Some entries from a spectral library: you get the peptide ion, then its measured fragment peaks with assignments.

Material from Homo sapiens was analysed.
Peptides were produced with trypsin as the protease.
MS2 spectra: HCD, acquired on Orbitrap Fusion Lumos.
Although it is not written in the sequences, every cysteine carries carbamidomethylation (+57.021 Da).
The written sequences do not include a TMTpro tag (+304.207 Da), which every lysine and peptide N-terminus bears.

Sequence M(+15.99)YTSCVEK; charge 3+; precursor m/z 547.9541
110.071 = 78
111.055 = 23
136.076 = 172 [immonium Y]
139.050 = 28
141.102 = 29
171.076 = 41
178.406 = 346
178.413 = 96
201.123 = 45
202.064 = 27
215.085 = 26
226.164 = 22 [y1^2]
226.629 = 30
230.170 = 77
231.097 = 26
232.111 = 129 [internal-CV-CO]
232.177 = 23
233.180 = 24
237.123 = 50
237.174 = 66
240.098 = 28
248.070 = 50 [internal-SC]
260.106 = 33 [internal-CV]
270.167 = 25
276.216 = 23
281.680 = 71 [y2-H2O^2]
293.716 = 138
305.214 = 155 [intact tag]
307.714 = 39
312.687 = 26
322.241 = 56
323.225 = 26
326.685 = 68
328.150 = 59
335.682 = 190
344.687 = 70
349.679 = 120
350.236 = 55
358.684 = 401
379.198 = 34
384.189 = 68
388.252 = 83
388.288 = 50
392.703 = 52
393.195 = 116
401.709 = 22
406.262 = 38
418.701 = 36
421.739 = 36
422.785 = 26
425.203 = 32
427.706 = 37
450.317 = 28
451.248 = 26
451.321 = 620 [y1]
452.250 = 392 [b1]
483.801 = 33
501.336 = 24
507.325 = 25
515.817 = 100
537.832 = 33
538.333 = 48
539.304 = 54
551.315 = 46 [b2-CH4SO]
551.829 = 49
552.331 = 52
554.355 = 23
562.353 = 170 [y2-H2O]
571.324 = 60
579.361 = 38
580.363 = 1000 [y2]
586.425 = 27
587.319 = 34 [a2]
592.846 = 26
608.337 = 23
614.421 = 34
615.314 = 276 [b2]
624.367 = 23
652.363 = 75 [b3-CH4SO]
679.431 = 297 [y3]
698.352 = 34 [b3-H2O]
708.421 = 24
716.361 = 247 [b3]
721.385 = 50
739.396 = 51 [b4-CH4SO]
743.463 = 39
775.398 = 26 [a4]
785.383 = 116 [b4-H2O]
803.393 = 155 [b4]
808.417 = 45
839.462 = 66 [y4]
854.404 = 35
871.428 = 46
872.415 = 210
899.426 = 40 [b5-CH4SO]
917.430 = 40
926.494 = 73 [y5]
935.429 = 51 [a5]
945.413 = 30 [b5-H2O]
963.423 = 152 [b5]
Probability correct: 99%